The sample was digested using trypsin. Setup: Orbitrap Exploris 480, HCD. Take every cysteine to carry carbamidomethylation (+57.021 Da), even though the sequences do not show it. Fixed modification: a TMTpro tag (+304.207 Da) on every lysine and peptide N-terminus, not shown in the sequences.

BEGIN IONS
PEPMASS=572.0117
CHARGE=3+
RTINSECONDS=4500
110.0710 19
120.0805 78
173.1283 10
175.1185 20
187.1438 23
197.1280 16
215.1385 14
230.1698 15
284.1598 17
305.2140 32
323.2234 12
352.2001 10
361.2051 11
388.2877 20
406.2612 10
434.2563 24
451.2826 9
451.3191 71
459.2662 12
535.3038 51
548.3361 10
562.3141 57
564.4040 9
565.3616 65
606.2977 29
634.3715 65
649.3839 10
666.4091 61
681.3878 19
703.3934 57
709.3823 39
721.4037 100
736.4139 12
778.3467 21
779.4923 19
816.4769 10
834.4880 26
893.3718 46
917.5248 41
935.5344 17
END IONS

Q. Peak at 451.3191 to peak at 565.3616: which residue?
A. The spacing of 114.0425 matches asparagine (N), whose residue mass is 114.0429.

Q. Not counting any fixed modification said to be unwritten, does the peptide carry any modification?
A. No modifications to list.

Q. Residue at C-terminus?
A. Lysine, written K.

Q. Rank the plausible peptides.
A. TEVSLTLTNK
Confidence: confident

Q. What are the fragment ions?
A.
187.1438 int. LT-CO
197.1280 int. LT-H2O
215.1385 int. LT
305.2140 cleaved tag
406.2612 b1
451.3191 y1
535.3038 b2
548.3361 y2-NH3
565.3616 y2
634.3715 b3
649.3839 y3-NH3
666.4091 y3
703.3934 b4-H2O
721.4037 b4
779.4923 y4
816.4769 b5-H2O
834.4880 b5
917.5248 b6-H2O
935.5344 b6

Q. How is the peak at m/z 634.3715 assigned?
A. That peak, m/z 634.3715, is b3: the first 3 residues (TEV), charge 1+.

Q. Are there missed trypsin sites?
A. Missed cleavages: none.

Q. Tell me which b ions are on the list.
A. b1, b2, b3, b4, b5 and b6.